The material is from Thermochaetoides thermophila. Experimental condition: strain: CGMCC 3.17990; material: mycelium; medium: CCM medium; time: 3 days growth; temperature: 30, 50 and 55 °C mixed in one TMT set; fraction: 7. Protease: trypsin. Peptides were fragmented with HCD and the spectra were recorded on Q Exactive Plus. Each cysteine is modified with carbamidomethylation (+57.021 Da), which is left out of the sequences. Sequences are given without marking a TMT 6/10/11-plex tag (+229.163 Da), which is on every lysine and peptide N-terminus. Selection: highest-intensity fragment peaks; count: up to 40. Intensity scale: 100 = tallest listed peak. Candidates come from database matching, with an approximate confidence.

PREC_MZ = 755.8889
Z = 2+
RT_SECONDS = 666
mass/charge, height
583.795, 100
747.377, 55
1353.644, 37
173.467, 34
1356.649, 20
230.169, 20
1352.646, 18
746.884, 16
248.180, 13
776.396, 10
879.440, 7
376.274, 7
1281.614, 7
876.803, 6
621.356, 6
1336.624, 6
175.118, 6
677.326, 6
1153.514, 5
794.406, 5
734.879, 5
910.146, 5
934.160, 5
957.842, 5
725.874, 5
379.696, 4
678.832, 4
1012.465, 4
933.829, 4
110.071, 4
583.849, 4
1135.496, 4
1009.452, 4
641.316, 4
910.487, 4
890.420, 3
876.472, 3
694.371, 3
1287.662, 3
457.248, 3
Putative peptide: DMREEGGMK
Posterior probability: 85%
Elemental formula: C56[13C]8H109N15[15N]2O20S2; Explained intensity: 47%; Backbone bonds with an ion: 4 of 8; Taxon: Chaetomium thermophilum; Precursor neutral mass: 1509.763 Da
Fragment assignments:
whole tag 230.169
y_1 376.274
y_8 2+ 583.795
y_4 621.356
parent-H2O 2+ 746.884
parent-NH3 2+ 747.377
y_6 879.440
b_5 890.420
b_8 1135.496